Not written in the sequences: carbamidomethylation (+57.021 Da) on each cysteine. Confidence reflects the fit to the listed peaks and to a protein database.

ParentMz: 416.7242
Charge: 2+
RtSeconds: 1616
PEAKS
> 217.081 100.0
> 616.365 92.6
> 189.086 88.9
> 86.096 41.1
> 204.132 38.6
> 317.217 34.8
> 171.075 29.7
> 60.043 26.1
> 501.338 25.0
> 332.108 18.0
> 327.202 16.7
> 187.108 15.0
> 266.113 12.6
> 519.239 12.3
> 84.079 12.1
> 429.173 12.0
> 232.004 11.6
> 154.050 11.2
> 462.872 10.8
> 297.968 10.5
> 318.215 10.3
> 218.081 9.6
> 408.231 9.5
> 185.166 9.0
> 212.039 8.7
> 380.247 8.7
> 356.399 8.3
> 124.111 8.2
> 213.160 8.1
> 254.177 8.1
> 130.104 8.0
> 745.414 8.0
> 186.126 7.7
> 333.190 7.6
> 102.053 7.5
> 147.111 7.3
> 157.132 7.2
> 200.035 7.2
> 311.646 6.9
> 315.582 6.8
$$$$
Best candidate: SEDAILGK, probability 99%
Modified residues: none
Calculated monoisotopic mass: 831.4338 Da
Matched intensity: 61%
Cleavages seen: 5 of 7
Source protein: Nitrous-oxide reductase (nosZ, I3R9L6)
Residues: 449-456
Observed mass: 831.434 Da
Residues whose order the peaks leave open: S1-E2, A4-I5
Identified fragments: y1 +K at 147.11; y2 +G at 204.13; y3 +L at 317.22; y5 +AI at 501.34; y6 +D at 616.37; b2 +SE at 217.08; b3 +D at 332.11; y2-NH3 at 187.11; a2 at 189.09; immonium K-NH3 at 84.08; immonium L/I at 86.10; immonium E at 102.05

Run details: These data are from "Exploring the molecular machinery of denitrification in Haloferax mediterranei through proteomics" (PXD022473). Species sampled: Haloferax mediterranei ATCC 33500. Conditions of this sample: strain: R-4 (ATCC 33500); material: membrane fraction (detergent micelles); genotype: wild type; treatment: anaerobic with 50 mM nitrate (denitrifying); time: 6 days anaerobic incubation; medium: 20% salt water with 0.5% yeast extract; extract: Triton X-100 solubilised membrane proteins; method: reversed-phase peptide LC, positive ESI QTOF, Auto MS/MS. Protein cleavage by trypsin. Acquired with CID fragmentation.